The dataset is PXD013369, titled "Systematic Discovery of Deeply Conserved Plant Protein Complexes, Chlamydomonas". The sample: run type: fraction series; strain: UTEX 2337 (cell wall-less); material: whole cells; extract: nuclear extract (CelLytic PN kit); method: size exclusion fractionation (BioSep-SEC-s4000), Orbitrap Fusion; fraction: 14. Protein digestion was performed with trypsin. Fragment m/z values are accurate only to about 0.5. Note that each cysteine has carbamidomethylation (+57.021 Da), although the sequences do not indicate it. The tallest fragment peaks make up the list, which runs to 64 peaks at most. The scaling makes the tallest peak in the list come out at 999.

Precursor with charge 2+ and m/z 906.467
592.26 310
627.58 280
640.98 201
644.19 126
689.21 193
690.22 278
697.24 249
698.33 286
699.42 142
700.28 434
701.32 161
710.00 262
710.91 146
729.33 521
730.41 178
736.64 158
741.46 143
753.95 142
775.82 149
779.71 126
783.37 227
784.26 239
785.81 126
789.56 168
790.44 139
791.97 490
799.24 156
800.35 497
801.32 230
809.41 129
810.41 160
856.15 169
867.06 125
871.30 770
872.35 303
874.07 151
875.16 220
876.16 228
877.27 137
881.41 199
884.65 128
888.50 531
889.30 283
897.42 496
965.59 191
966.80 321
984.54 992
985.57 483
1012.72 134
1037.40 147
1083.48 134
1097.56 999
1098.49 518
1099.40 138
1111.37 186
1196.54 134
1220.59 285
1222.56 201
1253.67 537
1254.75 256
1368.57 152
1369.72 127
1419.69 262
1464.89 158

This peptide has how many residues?
Peptide length = 18 residues.

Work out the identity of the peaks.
{"y_6": 592.26, "y_7 +H": 729.33, "y_8 +A": 800.35, "y_9 +A": 871.30, "y_10 +I": 984.54, "y_11 +I": 1097.56, "y_12 +V": 1196.54, "y_13 +G": 1253.67, "y_14 +D": 1368.57, "y_15 2+ +L": 741.46, "y_16 2+ +T": 791.97, "y_17 2+ +Q": 856.15, "b_11": 1083.48, "b_12 +H": 1220.59, "y_8-NH3": 783.37, "b_7-NH3": 698.33, "b_8-H2O": 810.41, "precursor-H2O 2+": 897.42, "b_7-NH3 isotope": 699.42, "y_7 isotope": 730.41, "y_8 isotope": 801.32, "y_9 isotope": 872.35, "y_10 isotope": 985.57, "y_11 isotope": 1098.49, "y_13 isotope": 1254.75, "y_14 isotope": 1369.72}

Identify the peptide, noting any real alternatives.
TQTLDGVIIAAHGADSSR
Match confidence: confident, 99%

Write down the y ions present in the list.
y6, y7, y8, y9, y10, y11, y12, y13, y14, y15, y16 and y17.